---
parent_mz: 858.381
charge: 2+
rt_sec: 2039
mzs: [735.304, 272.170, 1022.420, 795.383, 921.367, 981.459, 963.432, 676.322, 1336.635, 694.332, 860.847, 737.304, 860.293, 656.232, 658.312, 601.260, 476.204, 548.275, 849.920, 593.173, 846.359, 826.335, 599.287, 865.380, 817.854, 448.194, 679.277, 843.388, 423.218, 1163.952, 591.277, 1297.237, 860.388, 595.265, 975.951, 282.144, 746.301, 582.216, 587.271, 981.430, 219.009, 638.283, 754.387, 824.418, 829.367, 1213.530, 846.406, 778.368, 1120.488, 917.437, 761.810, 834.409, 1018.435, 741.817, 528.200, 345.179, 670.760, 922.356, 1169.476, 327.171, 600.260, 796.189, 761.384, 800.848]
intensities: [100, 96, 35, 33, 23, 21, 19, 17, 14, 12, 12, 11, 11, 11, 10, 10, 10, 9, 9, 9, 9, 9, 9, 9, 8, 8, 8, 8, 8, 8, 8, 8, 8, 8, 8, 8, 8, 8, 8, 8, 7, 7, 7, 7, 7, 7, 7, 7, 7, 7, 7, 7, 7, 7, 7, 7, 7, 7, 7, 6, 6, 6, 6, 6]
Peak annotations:
272.17 y2+
327.17 b4-H2O+
345.18 b4+
676.32 b7-H2O+
694.33 b7+
735.30 y6+
795.38 b8+
834.41 b9-H2O+
921.37 y8+
963.43 b10-H2O+
981.46 b10+
1022.42 y9+
1169.48 y10+
Matches:
#1 ASSVTTFTGEPNTC[+47.9847]PR, speculative
Observed mass: 1714.747 Da

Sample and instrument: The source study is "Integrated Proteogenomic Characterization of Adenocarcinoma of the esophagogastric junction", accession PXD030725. The material is from Homo sapiens. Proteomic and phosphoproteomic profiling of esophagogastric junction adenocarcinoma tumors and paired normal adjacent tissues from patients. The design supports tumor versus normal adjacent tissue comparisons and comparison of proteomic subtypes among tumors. The sample: material: esophagogastric junction tissue. The protease used was trypsin. The data come from autoflex.